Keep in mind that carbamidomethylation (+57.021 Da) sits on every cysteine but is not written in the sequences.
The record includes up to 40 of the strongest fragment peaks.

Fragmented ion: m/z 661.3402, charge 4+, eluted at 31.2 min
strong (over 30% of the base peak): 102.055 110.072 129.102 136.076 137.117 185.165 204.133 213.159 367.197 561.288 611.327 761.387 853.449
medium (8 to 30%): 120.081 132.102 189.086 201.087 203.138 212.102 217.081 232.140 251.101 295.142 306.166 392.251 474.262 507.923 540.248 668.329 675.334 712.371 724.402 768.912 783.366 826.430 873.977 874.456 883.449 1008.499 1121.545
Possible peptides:
1. TKRKGEGYSNPNEGATVEIHLEGR 90%
Mods: none | Elemental formula: C111H180N36O39 | Calculated mass: 2641.3208 Da | Error: +4.1 ppm | Intensity explained: 32% | Bond coverage: 6 of 23 | Protein's organism: Homo sapiens
Labelled peaks: 102.055 imm. E | 110.072 imm. H | 136.076 imm. Y | 232.140 y2 | 306.166 y5++ | 474.262 y4 | 507.923 y14+++ | 561.288 b10++ | 611.327 y5 | 724.402 y6 | 761.387 y14++ | 853.449 y7

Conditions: The specimen is from Homo sapiens. The sample: material: cell lysate; method: SILAC, Q Exactive; silac pair: MCF-10A vs MCF-7. Protease: trypsin. Fragmentation = HCD.